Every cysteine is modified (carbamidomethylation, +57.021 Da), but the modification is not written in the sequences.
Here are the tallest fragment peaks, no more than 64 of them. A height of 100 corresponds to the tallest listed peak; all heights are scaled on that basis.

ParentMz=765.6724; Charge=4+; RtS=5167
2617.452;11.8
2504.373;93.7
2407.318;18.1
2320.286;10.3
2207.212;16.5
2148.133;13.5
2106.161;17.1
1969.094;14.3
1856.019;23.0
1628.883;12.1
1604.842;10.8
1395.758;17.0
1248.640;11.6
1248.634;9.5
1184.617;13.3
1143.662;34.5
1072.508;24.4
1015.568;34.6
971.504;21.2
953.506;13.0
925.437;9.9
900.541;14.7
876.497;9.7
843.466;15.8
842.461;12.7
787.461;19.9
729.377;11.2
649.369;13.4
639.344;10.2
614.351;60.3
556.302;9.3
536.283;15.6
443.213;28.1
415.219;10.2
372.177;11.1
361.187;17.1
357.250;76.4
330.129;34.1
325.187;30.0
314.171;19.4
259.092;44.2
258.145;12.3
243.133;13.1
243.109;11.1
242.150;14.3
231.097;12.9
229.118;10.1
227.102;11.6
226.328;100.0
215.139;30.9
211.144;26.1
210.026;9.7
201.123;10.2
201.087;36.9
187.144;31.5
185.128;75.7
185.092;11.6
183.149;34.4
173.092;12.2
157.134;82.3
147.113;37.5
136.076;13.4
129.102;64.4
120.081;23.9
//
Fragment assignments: 129.102 -> y1-H2O+, 147.113 -> y1+, 157.134 -> a2+, 173.092 -> internal AE-CO, 183.149 -> internal LP-CO, 185.092 -> internal PS, 185.128 -> b2+, 187.144 -> internal LT-CO, 201.087 -> internal AE, 201.123 -> internal SL, 211.144 -> internal LP, 215.139 -> internal LT, 227.102 -> internal EP, 229.118 -> internal DI, 231.097 -> internal EE-CO, 243.133 -> internal EL, 258.145 -> internal LSG, 259.092 -> internal EE, 314.171 -> b3+, 330.129 -> internal AEE, 357.250 -> y3+, 372.177 -> internal EEL, 415.219 -> a4+, 443.213 -> b4+, 536.283 -> internal PSLTH, 556.302 -> b5+, 649.369 -> internal PSLTHL, 787.461 -> y7+, 900.541 -> y8+, 1015.568 -> y9+, 1143.662 -> y10+, 1628.883 -> y15+, 1856.019 -> y17+, 1969.094 -> y18+, 2106.161 -> y19+, 2207.212 -> y20+, 2320.286 -> y21+, 2407.318 -> y22+, 2504.373 -> y23+, 2617.452 -> y24+
Likeliest peptide: LAEELPSLTHLNLSGNNLKDISTLEPLK - very strong, 99%
Formula: C135H227N35O45
Calculated monoisotopic mass: 3058.6550 Da
Error: +1.8 ppm
Bonds covered: 17 of 27
Protein's organism: Rattus norvegicus
Observed mass: 3058.660 Da
Order not shown by the fragments: L1-A2, N12-L13, S14-L18, S22-E25, P26-L27

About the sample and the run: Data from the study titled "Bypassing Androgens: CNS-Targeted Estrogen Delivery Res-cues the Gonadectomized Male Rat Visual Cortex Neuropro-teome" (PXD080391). The sample originates from Rattus norvegicus. The sample: strain: Brown Norway; material: visual cortex. The digestion used trypsin. Spectra from Orbitrap Exploris 480.